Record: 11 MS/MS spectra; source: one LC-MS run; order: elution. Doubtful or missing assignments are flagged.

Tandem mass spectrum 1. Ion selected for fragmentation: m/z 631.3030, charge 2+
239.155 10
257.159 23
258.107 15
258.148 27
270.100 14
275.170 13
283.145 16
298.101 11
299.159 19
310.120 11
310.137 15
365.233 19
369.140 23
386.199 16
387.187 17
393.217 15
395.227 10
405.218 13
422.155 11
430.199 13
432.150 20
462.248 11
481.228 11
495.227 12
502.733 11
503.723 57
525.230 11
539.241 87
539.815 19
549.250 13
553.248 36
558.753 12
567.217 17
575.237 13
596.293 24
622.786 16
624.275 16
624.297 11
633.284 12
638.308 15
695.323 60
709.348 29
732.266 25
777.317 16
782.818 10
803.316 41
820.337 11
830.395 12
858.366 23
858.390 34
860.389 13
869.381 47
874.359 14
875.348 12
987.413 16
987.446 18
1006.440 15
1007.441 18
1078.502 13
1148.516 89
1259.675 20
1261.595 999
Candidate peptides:
1) IAAHC(cam)AAYEQK [0.99]
Formula: C54H84N16O17S
Monoisotopic mass: 1260.5921 Da
Explained intensity: 74%
Backbone bonds with an ion: 9 of 10
Termini: one end was not made by the enzyme
Matched peaks: 257.159 y2-H2O, 258.148 y2-NH3, 275.170 y2, 386.199 y3-H2O, 387.187 y3-NH3, 393.217 b4, 503.723 y8(2+), 539.241 y9(2+), 549.250 b10-H2O(2+), 553.248 b5, 596.293 a6, 622.786 p-NH3(2+), 624.297 b6, 638.308 y5, 695.323 b7, 709.348 y6, 830.395 a8, 858.390 b8, 869.381 y7, 987.446 b9, 1006.440 y8, 1007.441 y8 M+1, 1148.516 y10, 1261.595 p

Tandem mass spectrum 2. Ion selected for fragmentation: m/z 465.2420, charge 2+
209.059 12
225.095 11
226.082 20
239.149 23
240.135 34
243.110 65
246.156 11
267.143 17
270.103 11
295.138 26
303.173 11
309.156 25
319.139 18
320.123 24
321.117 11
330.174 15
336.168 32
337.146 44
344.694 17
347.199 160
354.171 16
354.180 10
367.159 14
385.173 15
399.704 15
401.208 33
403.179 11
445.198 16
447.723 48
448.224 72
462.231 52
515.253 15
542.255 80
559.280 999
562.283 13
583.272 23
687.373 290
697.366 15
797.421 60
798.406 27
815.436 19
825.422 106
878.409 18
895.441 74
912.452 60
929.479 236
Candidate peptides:
1) NQKPDTAR [0.99]
Formula: C37H64N14O14
Monoisotopic mass: 928.4726 Da
Explained intensity: 73%
Backbone bonds with an ion: 6 of 7
Termini: one end was not made by the enzyme
Matched peaks: 225.095 b2-H2O, 226.082 b2-NH3, 243.110 b2, 246.156 y2, 330.174 y3-NH3, 347.199 y3, 354.180 b3-NH3, 385.173 int(PDTA), 399.704 y7-NH3(2+), 445.198 y4-NH3, 462.231 y4, 542.255 y5-NH3, 559.280 y5, 583.272 b5, 687.373 y6, 797.421 y7-H2O, 798.406 y7-NH3, 815.436 y7, 929.479 p

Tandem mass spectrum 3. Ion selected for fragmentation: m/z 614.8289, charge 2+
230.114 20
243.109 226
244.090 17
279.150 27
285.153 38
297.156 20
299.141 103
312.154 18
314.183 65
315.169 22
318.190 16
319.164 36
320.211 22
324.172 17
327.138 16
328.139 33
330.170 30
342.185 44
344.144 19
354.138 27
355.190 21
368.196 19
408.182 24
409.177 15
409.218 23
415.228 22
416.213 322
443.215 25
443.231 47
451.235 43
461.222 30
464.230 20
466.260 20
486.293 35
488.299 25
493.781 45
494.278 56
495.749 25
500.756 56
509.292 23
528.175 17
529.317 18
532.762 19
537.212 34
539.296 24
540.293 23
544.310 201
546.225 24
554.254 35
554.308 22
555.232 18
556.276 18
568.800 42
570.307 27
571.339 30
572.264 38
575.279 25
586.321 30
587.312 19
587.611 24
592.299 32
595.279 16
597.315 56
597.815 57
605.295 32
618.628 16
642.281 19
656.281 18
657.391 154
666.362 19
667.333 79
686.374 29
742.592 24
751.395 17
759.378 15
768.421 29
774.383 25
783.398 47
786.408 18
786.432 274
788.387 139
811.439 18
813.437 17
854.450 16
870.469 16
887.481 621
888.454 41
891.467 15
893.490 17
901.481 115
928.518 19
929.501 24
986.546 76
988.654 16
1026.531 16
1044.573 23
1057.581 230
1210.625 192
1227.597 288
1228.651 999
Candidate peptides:
1) GNAVTELKPN(deam)GK [0.75]
2) something unlisted [0.25]
Matched peaks: 243.109 b3, 285.153 int(NAV), 319.164 y3, 324.172 b4-H2O, 415.228 a5, 416.213 y4, 443.231 b5, 493.781 y9(2+), 532.762 b11-H2O(2+), 544.310 y5, 554.254 b6-H2O, 555.232 b6-NH3, 572.264 b6, 586.321 y11(2+), 657.391 y6, 667.333 b7-H2O, 768.421 y7-H2O, 786.432 y7, 813.437 b8, 870.469 y8-NH3, 887.481 y8, 893.490 b9-NH3, 986.546 y9, 1057.581 y10, 1228.651 p

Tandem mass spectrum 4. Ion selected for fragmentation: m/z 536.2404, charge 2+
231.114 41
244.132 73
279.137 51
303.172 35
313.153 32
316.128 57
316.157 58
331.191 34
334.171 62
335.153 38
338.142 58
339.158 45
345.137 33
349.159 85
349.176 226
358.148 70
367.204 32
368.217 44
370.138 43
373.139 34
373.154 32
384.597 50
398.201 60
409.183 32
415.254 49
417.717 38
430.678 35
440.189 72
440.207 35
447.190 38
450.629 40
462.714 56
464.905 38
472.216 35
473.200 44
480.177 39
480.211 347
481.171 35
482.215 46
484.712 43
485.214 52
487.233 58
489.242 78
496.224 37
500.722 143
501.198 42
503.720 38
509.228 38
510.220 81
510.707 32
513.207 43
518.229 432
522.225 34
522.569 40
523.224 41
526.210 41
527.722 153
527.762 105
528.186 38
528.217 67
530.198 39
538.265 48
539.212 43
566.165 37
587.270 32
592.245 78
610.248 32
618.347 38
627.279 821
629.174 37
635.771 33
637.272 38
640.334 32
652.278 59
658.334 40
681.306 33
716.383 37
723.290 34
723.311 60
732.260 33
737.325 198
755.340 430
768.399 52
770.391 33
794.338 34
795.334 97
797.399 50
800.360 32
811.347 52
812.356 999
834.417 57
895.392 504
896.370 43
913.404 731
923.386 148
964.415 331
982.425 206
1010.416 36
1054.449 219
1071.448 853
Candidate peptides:
1) ASTGQFMSDK [0.99]
Formula: C44H70N12O17S
Monoisotopic mass: 1070.4703 Da
Explained intensity: 48%
Backbone bonds with an ion: 7 of 9
Termini: one end was not made by the enzyme
Matched peaks: 244.132 y2-H2O, 349.176 y3, 480.211 y4, 481.171 int(FMSD), 500.722 y9(2+), 527.722 p-NH3(2+), 610.248 y5-NH3, 627.279 y5, 723.311 b7, 737.325 y6-H2O, 755.340 y6, 795.334 y7-NH3, 812.356 y7, 895.392 y8-H2O, 896.370 y8-NH3, 913.404 y8, 982.425 y9-H2O

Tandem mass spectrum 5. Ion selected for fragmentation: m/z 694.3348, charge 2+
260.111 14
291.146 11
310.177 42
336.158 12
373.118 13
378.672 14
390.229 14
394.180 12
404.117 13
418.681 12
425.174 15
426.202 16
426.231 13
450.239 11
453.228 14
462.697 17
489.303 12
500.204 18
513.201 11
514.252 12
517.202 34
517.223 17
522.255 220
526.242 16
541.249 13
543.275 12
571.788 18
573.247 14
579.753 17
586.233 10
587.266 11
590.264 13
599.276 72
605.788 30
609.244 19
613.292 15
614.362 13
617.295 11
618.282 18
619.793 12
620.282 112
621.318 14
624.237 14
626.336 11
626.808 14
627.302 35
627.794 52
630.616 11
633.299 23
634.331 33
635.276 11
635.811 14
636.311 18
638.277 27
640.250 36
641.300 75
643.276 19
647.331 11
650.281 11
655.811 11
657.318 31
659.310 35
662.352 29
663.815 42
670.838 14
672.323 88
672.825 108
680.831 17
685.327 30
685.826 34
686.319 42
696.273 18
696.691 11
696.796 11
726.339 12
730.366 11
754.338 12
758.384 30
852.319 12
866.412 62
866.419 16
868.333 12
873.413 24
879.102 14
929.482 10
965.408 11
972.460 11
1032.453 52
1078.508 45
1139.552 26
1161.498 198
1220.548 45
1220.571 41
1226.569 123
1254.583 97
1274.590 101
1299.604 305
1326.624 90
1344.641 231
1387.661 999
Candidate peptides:
1) IIENC(cam)VHPDYK [0.99]
Formula: C61H94N16O19S
Monoisotopic mass: 1386.6602 Da
Explained intensity: 42%
Backbone bonds with an ion: 7 of 10
Termini: one end was not made by the enzyme
Matched peaks: 310.177 y2, 453.228 b4-NH3, 522.255 y4, 641.300 y5-H2O, 659.310 y5, 685.327 p-H2O(2+), 685.826 p-NH3(2+), 758.384 y6, 866.419 b7, 1032.453 y8, 1078.508 b9, 1161.498 y9, 1274.590 y10, 1387.661 p

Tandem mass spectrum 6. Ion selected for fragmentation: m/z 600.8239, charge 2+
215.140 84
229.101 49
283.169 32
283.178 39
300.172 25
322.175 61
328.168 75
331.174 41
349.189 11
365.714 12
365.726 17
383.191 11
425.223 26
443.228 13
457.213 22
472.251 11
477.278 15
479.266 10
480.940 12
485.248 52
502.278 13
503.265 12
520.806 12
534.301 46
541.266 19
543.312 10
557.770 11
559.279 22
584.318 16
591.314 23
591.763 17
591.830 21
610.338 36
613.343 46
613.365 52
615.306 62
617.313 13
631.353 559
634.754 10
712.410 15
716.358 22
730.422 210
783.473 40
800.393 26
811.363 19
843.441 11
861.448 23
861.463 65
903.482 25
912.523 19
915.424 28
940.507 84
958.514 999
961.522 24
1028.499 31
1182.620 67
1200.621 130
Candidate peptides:
1) EIPMVPGKW(ox)K [0.75]
2) something unlisted [0.25]
Matched peaks: 215.140 a2, 229.101 int(PM), 322.175 b3-H2O, 328.168 int(PMV), 331.174 y2-H2O, 349.189 y2, 365.714 y6(2+), 425.223 int(PMVP), 477.278 y3, 485.248 int(PGKW(ox)), 534.301 y4, 610.338 int(PMVPGK), 631.353 y5, 730.422 y6, 861.463 y7, 958.514 y8

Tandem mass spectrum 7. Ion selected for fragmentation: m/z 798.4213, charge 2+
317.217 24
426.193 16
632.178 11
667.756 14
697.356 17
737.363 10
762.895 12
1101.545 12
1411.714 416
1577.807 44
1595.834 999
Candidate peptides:
1) ALPNVDATRPEDLGK [0.80]
2) something unlisted [0.20]
Matched peaks: 317.217 y3, 697.356 y13-H2O(2+), 762.895 y14(2+), 1101.545 y10, 1411.714 y13, 1595.834 p

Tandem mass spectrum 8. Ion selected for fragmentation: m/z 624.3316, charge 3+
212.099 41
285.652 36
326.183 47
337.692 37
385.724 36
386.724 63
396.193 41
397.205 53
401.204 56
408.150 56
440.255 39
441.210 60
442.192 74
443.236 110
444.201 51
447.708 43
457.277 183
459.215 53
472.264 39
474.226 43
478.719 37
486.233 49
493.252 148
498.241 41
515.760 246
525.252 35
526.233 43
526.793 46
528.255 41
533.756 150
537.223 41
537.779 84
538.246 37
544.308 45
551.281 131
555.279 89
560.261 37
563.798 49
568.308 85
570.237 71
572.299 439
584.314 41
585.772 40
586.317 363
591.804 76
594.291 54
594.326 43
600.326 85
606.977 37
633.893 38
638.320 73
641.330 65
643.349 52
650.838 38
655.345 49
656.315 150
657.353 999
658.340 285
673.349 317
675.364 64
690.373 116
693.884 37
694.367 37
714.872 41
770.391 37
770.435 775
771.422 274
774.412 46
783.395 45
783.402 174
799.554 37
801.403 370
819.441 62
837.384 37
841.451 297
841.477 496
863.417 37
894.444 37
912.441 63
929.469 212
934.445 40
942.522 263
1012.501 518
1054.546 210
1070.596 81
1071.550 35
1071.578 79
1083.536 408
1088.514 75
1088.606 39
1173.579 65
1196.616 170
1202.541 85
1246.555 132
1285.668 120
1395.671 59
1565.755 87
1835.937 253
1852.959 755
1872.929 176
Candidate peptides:
1) KSDLQTQQTALAELQS(-h2o)K [0.80]
2) KSDQLTQQTALAELQS(-h2o)K [0.05]
3) something unlisted [0.15]
Matched peaks (top candidate): 326.183 y3-H2O, 385.724 y7(2+), 401.204 b7(2+), 440.255 y4-NH3, 457.277 y4, 459.215 int(TQQT), 486.233 int(QTQQ), 515.760 b9(2+), 526.793 y10-H2O(2+), 544.308 a5, 551.281 b10(2+), 555.279 b5-NH3, 568.308 y5-H2O, 572.299 b5, 586.317 y5, 643.349 b12(2+), 655.345 b6-H2O, 656.315 b6-NH3, 657.353 y6, 673.349 b6, 770.435 y7, 783.402 b7-H2O, 801.403 b7, 819.441 b15-H2O(2+), 841.477 y8, 912.441 b8-NH3, 929.469 b8, 942.522 y9, 1012.501 b9-H2O, 1070.596 y10, 1083.536 b10-H2O, 1196.616 b11-H2O, 1285.668 b12

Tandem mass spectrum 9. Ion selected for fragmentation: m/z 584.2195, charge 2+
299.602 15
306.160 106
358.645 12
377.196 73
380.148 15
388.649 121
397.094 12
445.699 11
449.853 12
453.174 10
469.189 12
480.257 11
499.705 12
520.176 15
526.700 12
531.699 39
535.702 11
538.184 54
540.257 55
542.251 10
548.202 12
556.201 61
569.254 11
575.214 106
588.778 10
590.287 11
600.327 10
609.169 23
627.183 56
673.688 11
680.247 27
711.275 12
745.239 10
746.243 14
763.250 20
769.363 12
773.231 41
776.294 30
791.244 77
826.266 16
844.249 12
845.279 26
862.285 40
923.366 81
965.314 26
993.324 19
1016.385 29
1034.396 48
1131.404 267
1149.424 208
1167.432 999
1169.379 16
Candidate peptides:
1) DEFPDYAMR, carrying an aluminium ion in place of three protons (+23.958 Da) at an undetermined site [0.90]
Matched peaks: 306.160 y2, 377.196 y3, 388.649 y6(2+), 453.174 y7-H2O(2+), 526.700 y8(2+), 540.257 y4, 575.214 p-H2O(2+), 763.250 a6, 773.231 b6-H2O, 776.294 y6, 791.244 b6, 862.285 b7, 923.366 y7, 993.324 b8, 1034.396 y8-H2O, 1167.432 p

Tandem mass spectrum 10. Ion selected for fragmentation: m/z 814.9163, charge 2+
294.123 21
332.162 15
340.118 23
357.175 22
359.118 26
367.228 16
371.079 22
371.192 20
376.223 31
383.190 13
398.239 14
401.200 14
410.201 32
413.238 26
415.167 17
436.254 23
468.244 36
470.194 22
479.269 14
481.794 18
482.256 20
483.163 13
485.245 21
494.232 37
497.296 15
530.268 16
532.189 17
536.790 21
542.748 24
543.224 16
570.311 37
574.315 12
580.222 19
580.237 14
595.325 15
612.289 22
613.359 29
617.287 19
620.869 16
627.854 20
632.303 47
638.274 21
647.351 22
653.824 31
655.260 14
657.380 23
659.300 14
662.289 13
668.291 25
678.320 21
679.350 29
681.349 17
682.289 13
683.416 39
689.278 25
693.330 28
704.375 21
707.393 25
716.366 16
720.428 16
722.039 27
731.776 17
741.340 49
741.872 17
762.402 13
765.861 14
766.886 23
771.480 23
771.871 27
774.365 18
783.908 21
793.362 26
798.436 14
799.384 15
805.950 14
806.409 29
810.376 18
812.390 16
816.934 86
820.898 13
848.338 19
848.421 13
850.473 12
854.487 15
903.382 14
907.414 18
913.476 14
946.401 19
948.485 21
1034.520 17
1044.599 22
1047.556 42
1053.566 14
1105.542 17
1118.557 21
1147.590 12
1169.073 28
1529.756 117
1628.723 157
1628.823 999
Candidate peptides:
1) VPGIDFSDDPLLQGR [0.30]
2) something unlisted [0.70]
Matched peaks: 367.228 b4, 482.256 b5, 679.350 y12-H2O(2+), 683.416 y6, 716.366 b7, 798.436 y7, 806.409 p-NH3(2+), 913.476 y8, 946.401 b9, 1147.590 y10, 1529.756 y14, 1628.823 p

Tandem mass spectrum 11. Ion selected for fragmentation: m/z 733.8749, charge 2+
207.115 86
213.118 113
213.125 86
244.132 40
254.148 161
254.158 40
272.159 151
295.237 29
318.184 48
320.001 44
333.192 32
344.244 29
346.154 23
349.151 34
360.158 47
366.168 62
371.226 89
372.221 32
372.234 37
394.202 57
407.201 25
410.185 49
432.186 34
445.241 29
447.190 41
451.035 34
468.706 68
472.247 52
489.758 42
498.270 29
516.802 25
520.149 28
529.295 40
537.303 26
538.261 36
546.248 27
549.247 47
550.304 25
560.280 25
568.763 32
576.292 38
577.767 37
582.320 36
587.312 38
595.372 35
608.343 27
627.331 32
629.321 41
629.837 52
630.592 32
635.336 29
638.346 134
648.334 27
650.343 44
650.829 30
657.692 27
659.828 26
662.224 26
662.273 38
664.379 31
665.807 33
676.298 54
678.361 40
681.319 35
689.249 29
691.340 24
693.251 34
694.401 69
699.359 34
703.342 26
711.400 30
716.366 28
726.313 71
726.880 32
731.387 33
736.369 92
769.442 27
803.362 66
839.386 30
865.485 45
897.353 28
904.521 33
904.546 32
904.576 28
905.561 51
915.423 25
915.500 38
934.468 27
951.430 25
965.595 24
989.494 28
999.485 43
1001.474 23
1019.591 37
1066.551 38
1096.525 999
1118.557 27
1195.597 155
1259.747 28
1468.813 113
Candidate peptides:
1) GTIVPDFSLDQFK [0.45]
2) something unlisted [0.55]
Matched peaks: 254.148 b3-H2O, 272.159 b3, 371.226 b4, 650.343 y5, 999.485 y8, 1096.525 y9, 1195.597 y10

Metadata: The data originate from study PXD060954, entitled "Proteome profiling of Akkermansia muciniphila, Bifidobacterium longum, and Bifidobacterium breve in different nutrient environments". Biological source: Akkermansia muciniphila ATCC BAA-835. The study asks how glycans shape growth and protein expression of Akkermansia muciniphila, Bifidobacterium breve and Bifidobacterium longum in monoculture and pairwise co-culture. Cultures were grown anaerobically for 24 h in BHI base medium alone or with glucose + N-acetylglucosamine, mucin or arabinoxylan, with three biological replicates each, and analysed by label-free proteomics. Protease: trypsin. Run on timsTOF Pro.